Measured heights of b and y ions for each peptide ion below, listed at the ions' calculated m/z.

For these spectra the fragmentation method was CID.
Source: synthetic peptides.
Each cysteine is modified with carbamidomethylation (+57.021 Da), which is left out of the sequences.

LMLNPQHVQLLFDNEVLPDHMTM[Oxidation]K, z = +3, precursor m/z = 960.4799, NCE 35
294.1482	1	y2
358.2159	2	b3
395.1959	5	y3
417.7182	2	b7(2+)
438.1911	6	y7(2+)
467.2524	2	b8(2+)
472.2588	6	b4
494.7332	2	y8(2+)
526.2364	4	y4
531.2817	2	b9(2+)
544.2674	4	y9(2+)
569.3116	3	b5
587.8237	11	b10(2+)
608.7887	6	y10(2+)
644.3657	6	b11(2+)
663.2953	12	y5
665.8101	8	y11(2+)
697.3702	4	b6
717.9000	11	b12(2+)
723.3236	5	y12(2+)
775.4134	6	b13(2+)
778.3222	6	y6
796.8578	7	y13(2+)
832.4349	22	b14(2+)
834.4291	9	b7
853.3998	7	y14(2+)
875.3750	100	y7
896.9562	27	b15(2+)
909.9419	10	y15(2+)
933.4975	22	b8
946.4904	20	b16(2+)
973.9712	2	y16(2+)
988.4590	30	y8
1003.0324	13	b17(2+)
1023.5054	10	y17(2+)
1051.5588	2	b18(2+)
1061.5560	15	b9
1087.5275	21	y9
1092.0348	5	y18(2+)
1109.0723	9	b19(2+)
1156.0641	4	y19(2+)
1174.6401	15	b10
1177.6017	11	b20(2+)
1204.5905	69	y20(2+)
1216.5701	8	y10
1243.1219	9	b21(2+)
1261.6119	12	y21(2+)
1287.7242	17	b11
1293.6458	5	b22(2+)
1318.1539	11	y22(2+)
1330.6130	7	y11
1367.1635	51	b23(2+)
1383.6742	2	y23(2+)
1434.7926	6	b12
1445.6399	5	y12
1549.8196	8	b13
1592.7084	4	y13
1663.8624	2	b14
1705.7924	1	y14
1792.9050	1	b15

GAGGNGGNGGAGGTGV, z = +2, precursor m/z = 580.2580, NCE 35
276.1554	11	y3
333.1768	22	y4
357.1517	22	b5
390.1983	100	y5
518.2569	33	y7
689.3213	11	y9
770.3176	56	b11
803.3642	78	y11
827.3391	11	b12
884.3605	22	b13
917.4072	22	y12
974.4286	78	y13
985.4082	89	b14
1031.4501	22	y14
1042.4297	11	b15

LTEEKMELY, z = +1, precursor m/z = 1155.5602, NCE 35
473.2242	3	b4
601.3192	6	b5
683.3433	5	y5
732.3597	16	b6
812.3859	5	y6
861.4022	32	b7
941.4285	2	y7
974.4863	100	b8

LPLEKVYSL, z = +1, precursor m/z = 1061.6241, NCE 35
453.2708	11	b4
581.3657	26	b5
609.3607	9	y5
680.4341	72	b6
738.4033	11	y6
843.4974	100	b7
851.4873	4	y7
930.5295	78	b8
948.5400	7	y8

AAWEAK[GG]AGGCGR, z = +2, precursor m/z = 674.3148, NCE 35
232.1404	5	y2
329.1608	9	b3
392.1711	12	y3
410.1982	2	y7(2+)
445.7167	5	y8(2+)
449.1925	26	y4
450.2221	3	b8(2+)
458.2034	16	b4
506.2140	86	y5
510.2380	6	y9(2+)
529.2405	19	b5
577.2511	100	y6
603.2776	94	y10(2+)
638.7962	9	y11(2+)
771.3784	45	b6
819.3890	50	y7
842.4155	36	b7
890.4261	56	y8
899.4370	12	b8
956.4584	8	b9
1019.4687	26	y9
1116.4891	6	b10
1173.5106	3	b11
1205.5480	2	y10

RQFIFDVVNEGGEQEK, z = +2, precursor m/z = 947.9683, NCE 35
404.2140	6	y3
432.2354	4	b3
533.2566	2	y4
545.3195	10	b4
590.2780	6	y5
647.2995	32	y6
692.3879	13	b5
746.3650	1	b13(2+)
776.3421	11	y7
807.4148	100	b6
810.3943	2	b14(2+)
874.9156	8	b15(2+)
890.3850	32	y8
906.4832	32	b7
989.4534	20	y9
1005.5516	46	b8
1088.5219	65	y10
1119.5946	21	b9
1203.5488	13	y11
1248.6372	41	b10
1305.6586	10	b11
1350.6172	10	y12
1362.6801	7	b12
1463.7013	5	y13
1491.7227	23	b13
1610.7697	3	y14
1619.7812	10	b14
1738.8282	2	y15
1748.8239	10	b15

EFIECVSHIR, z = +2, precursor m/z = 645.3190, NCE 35
277.1183	17	b2
288.2030	21	y2
386.2001	5	y6(2+)
390.2024	17	b3
425.2619	34	y3
450.7214	7	y7(2+)
501.7211	12	b8(2+)
507.2635	55	y8(2+)
512.2939	88	y4
519.2449	14	b4
558.2631	4	b9(2+)
580.7977	22	y9(2+)
611.3624	38	y5
679.2756	7	b5
771.3930	65	y6
778.3440	11	b6
865.3760	4	b7
900.4356	100	y7
1002.4349	13	b8
1013.5197	31	y8
1115.5190	18	b9

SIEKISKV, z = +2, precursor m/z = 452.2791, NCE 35
201.1234	41	b2
229.6341	2	b4(2+)
246.1812	10	y2
329.6921	6	b6(2+)
330.1660	8	b3
333.2133	14	y3
352.2211	16	y6(2+)
393.7396	31	b7(2+)
408.7631	12	y7(2+)
446.2973	8	y4
458.2609	8	b4
571.3450	16	b5
574.3923	29	y5
658.3770	17	b6
703.4349	100	y6
786.4720	16	b7